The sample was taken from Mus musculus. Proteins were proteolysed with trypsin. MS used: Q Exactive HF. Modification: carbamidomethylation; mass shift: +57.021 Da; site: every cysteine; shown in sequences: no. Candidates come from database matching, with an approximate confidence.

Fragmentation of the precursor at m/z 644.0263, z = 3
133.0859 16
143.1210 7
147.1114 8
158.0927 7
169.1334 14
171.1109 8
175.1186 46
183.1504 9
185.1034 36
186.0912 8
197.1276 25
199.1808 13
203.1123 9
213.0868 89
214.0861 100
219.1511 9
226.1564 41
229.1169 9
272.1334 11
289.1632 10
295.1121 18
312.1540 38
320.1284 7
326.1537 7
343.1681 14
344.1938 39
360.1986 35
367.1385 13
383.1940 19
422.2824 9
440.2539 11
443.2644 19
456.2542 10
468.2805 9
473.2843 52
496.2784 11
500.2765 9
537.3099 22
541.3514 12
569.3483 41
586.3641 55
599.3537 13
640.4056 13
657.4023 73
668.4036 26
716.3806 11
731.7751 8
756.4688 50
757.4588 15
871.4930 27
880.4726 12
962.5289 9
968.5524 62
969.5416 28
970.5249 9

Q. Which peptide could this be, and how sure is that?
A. FM(+15.99)PKPVFVPDVALIANR, very strong, 99%

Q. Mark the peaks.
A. 158.09: y1-NH3, 169.13: internal PV-CO, 171.11: internal VA, 175.12: y1, 197.13: internal PV, 213.09: internal PD, 226.16: internal PK, 272.13: y2-NH3, 289.16: y2, 295.11: b2, 312.15: internal VPD, 343.17: y3-NH3, 344.19: internal PVF, 360.20: y3, 383.19: internal PDVA, 443.26: internal PVFV, 456.25: y4-NH3, 473.28: y4, 496.28: internal PDVAL, 569.35: y5-NH3, 586.36: y5, 657.40: y6, 716.38: b6, 756.47: y7, 871.49: y8, 962.53: b8, 968.55: y9

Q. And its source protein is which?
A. Protein O-linked-mannose beta-1,4-N-acetylglucosaminyltransferase 2 (Pomgnt2, Q8BW41), residues 142 to 158.

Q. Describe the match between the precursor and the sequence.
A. Expected m/z 644.0255; deviation +1.3 ppm.

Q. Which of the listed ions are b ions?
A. b2, b6 and b8.

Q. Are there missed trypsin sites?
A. None present.